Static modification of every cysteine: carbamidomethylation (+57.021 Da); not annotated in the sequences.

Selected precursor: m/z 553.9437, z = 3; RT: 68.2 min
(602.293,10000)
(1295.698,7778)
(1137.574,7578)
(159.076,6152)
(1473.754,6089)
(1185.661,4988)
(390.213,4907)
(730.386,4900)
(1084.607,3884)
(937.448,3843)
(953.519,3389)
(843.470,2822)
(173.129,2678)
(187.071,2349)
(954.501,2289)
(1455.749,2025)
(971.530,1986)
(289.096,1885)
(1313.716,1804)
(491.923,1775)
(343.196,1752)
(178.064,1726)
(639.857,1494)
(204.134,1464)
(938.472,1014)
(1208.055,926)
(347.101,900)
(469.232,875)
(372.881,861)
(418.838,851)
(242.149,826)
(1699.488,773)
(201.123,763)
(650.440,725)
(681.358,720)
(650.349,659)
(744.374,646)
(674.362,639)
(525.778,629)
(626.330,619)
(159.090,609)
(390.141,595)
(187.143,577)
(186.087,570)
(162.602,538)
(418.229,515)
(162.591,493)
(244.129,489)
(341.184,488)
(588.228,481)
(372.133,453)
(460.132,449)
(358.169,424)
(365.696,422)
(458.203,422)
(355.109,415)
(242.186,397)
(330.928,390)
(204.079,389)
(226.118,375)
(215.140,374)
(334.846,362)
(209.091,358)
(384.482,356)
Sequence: DACQTIQIKPDWGK
Confidence in the match: secure
Modified residues: only the fixed ones | Chemical formula: C72H114N20O23S | Theoretical neutral mass: 1658.8086 Da | Bond coverage: 10 of 13 | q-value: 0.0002 | Source protein: Stress-induced-phosphoprotein 1 (stip1, A0A6P6NRJ8) | Residues: 60-73 | Measured neutral mass: 1658.809 Da
Peaks accounted for: 204.134 (y2 +GK) | 390.213 (y3 +W) | 602.293 (y5 +PD) | 730.386 (y6 +K) | 365.696 (y6^2+) | 843.470 (y7 +I) | 971.530 (y8 +Q) | 1084.607 (y9 +I) | 1185.661 (y10 +T) | 1313.716 (y11 +Q) | 1473.754 (y12 +C) | 491.923 (y12^3+) | 187.071 (b2 +DA) | 347.101 (b3 +C) | 953.519 (y8-H2O) | 954.501 (y8-NH3) | 1295.698 (y11-H2O) | 1455.749 (y12-H2O) | 1137.574 (b10-H2O) | 159.076 (a2) | 187.143 (int(TI-CO)) | 215.140 (int(TI)) | 242.149 (int(IQ)) | 242.186 (int(IK)) | 289.096 (int(CQ)) | 341.184 (int(KPD)) | 343.196 (int(QTI)) | 372.133 (int(CQT-H2O)) | 390.141 (int(CQT)) | 159.090 (immonium W)

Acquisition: The sample was taken from Carassius carassius. Recorded for this sample: material: brain; extract: phosphopeptides (TiO2 enrichment). Peptides were produced with trypsin as the protease. The mass spectrometer was Q Exactive.